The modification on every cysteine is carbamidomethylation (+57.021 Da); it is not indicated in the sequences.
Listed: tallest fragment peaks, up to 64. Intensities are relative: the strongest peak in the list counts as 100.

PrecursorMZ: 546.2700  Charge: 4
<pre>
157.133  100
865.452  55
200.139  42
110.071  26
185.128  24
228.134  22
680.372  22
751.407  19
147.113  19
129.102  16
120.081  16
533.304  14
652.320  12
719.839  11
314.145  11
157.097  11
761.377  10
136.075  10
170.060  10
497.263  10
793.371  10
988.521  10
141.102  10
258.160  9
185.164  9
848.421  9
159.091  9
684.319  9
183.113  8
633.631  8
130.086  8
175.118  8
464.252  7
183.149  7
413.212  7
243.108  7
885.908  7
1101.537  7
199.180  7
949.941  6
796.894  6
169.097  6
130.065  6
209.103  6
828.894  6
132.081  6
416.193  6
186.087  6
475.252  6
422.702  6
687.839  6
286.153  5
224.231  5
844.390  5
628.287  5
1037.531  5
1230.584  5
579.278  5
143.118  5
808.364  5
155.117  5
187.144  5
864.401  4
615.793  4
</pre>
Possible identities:
1) AIVGANAFAHESGIHQDGM(+15.99)LK | 0.90
Elemental formula: C94H148N28O30S | Calculated mass: 2181.0637 Da | Error: -5.9 ppm | Backbone bonds with an ion: 13 of 20 | Observed mass: 2181.051 Da
Peak assignments:
<pre>
157.133  100 "a2"
865.452  55 "?"
200.139  42 "?"
110.071  26 "immonium H"
185.128  24 "b2"
228.134  22 "?"
680.372  22 "?"
751.407  19 "?"
147.113  19 "y1"
129.102  16 "y1-H2O"
120.081  16 "immonium F"
533.304  14 "?"
652.320  12 "y12-CH4SO 2+"
719.839  11 "y13 2+"
314.145  11 "int GANA"
157.097  11 "?"
761.377  10 "y14-CH4SO 2+"
136.075  10 "?"
170.060  10 "?"
497.263  10 "?"
793.371  10 "y14 2+"
988.521  10 "?"
141.102  10 "?"
258.160  9 "?"
185.164  9 "?"
848.421  9 "?"
159.091  9 "?"
684.319  9 "y12 2+"
183.113  8 "?"
633.631  8 "y18 3+"
130.086  8 "y1-NH3"
175.118  8 "?"
464.252  7 "y4"
183.149  7 "?"
413.212  7 "?"
243.108  7 "int GAN"
885.908  7 "y16 2+"
1101.537  7 "y10"
199.180  7 "?"
949.941  6 "y18 2+"
796.894  6 "y15-CH4SO 2+"
169.097  6 "?"
130.065  6 "?"
209.103  6 "?"
828.894  6 "y15 2+"
132.081  6 "?"
416.193  6 "?"
186.087  6 "?"
475.252  6 "?"
422.702  6 "y7 2+"
687.839  6 "y13-CH4SO 2+"
286.153  5 "?"
224.231  5 "?"
844.390  5 "y7"
628.287  5 "?"
1037.531  5 "y10-CH4SO"
1230.584  5 "y11"
579.278  5 "y5"
143.118  5 "?"
808.364  5 "?"
155.117  5 "?"
187.144  5 "?"
864.401  4 "?"
615.793  4 "y11 2+"
</pre>
Probable second peptide in the scan: NLNAFSAISR, 2+, precursor 546.79. Ions: 175.118 -> y1; 228.134 -> b2; 413.212 -> b4; 533.304 -> y5; 680.372 -> y6; 751.407 -> y7; 865.452 -> y8

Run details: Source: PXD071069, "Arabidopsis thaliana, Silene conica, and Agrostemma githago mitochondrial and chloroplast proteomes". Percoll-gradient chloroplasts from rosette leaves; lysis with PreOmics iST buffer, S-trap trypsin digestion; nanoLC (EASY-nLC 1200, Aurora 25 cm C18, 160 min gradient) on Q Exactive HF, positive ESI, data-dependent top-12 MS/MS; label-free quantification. Experimental condition: organism: Arabidopsis thaliana; strain: Col-0; material: purified chloroplasts from rosette leaves; time: about 9 weeks after sowing; medium: potting mix, short day (10 h light); extract: PreOmics iST lysis, S-trap tryptic digest. Enzyme used for proteolysis: trypsin. Instrument and fragmentation method: Q Exactive HF, HCD.